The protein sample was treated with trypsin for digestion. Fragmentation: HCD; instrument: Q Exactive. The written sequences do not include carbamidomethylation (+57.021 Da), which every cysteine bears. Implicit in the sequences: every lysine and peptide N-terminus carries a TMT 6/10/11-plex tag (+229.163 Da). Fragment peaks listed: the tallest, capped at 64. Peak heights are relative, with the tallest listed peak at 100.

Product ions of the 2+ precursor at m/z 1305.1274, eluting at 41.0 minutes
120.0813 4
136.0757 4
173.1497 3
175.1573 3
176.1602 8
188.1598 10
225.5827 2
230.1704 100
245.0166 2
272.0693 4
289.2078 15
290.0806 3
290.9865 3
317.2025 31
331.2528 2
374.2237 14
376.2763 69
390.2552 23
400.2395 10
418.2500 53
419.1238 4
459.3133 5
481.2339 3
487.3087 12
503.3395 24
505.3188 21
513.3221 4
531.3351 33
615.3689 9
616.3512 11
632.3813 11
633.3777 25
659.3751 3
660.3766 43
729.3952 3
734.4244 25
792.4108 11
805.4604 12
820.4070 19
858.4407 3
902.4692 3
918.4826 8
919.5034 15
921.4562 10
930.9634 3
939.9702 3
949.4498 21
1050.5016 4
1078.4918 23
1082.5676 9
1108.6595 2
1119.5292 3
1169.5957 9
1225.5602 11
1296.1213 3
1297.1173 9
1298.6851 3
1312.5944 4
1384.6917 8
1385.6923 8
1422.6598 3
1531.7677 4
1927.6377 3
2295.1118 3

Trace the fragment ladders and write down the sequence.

The precursor ion (m/z 1305.1274, charge 2+) has a neutral mass of 2608.240 Da.

y series, reading in from the C-terminus, initial value water plus a proton (19.018):
y1 376.2763: +357.2585 = K(+229.16)
y2 505.3188: +129.0425 = E
y3 633.3777: +128.0589 = Q
y4 734.4244: +101.0467 = T
y5 805.4604: +71.0360 = A
y6 919.5034: +114.0430 = N
y7 1082.5676: +163.0642 = Y
y8 1169.5957: +87.0281 = S
y10 1384.6917: +215.0960 = possibly N + T, or Q + S (order not shown)
y11 1531.7677: +147.0760 = F
Delta (MH+ - last y): 1077.48 = an unresolved gap

b series from the N-terminal end, starting value H+ (1.007):
b1 317.2025: +316.1952 = S with the terminal +229.16
b2 418.2500: +101.0475 = T
b3 531.3351: +113.0851 = L/I
b4 660.3766: +129.0415 = E
b5 820.4070: +160.0304 = C(+57.02)
b6 949.4498: +129.0428 = E
b7 1078.4918: +129.0420 = E
b8 1225.5602: +147.0684 = F
b9 1312.5944: +87.0342 = S

b 1312.5944 plus y 1169.5957 differs from the neutral mass plus two protons by 128.06 = Q

The assignment is STIECEEFSQSYNATQEK, and calculation gives its mass as 2608.237 Da. Note that the steps do not separate L from I.

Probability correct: 0.99
Peak annotations: 230.1704: cleaved tag, 376.2763: y(1), 418.2500: b(2), 660.3766: b(4), 531.3351: b(3), 317.2025: b(1), 734.4244: y(4), 633.3777: y(3), 503.3395: a(3), 1078.4918: b(7), 390.2552: a(2), 949.4498: b(6), 505.3188: y(2), 820.4070: b(5), 289.2078: a(1), 919.5034: y(6), 487.3087: y(2)-H2O, 805.4604: y(5), 792.4108: a(5), 632.3813: a(4), 616.3512: y(3)-NH3, 1225.5602: b(8), 400.2395: b(2)-H2O, 921.4562: a(6), 615.3689: y(3)-H2O, 1082.5676: y(7), 1169.5957: y(8), 1385.6923: y(10) iso1, 1384.6917: y(10), 419.1238: int(ECE), 120.0813: immonium F, 513.3221: b(3)-H2O, 1312.5944: b(9), 1050.5016: a(7), 1531.7677: y(11), 272.0693: int(EC-H2O), 136.0757: immonium Y, 1296.1213: parent-H2O++, 290.0806: int(EC)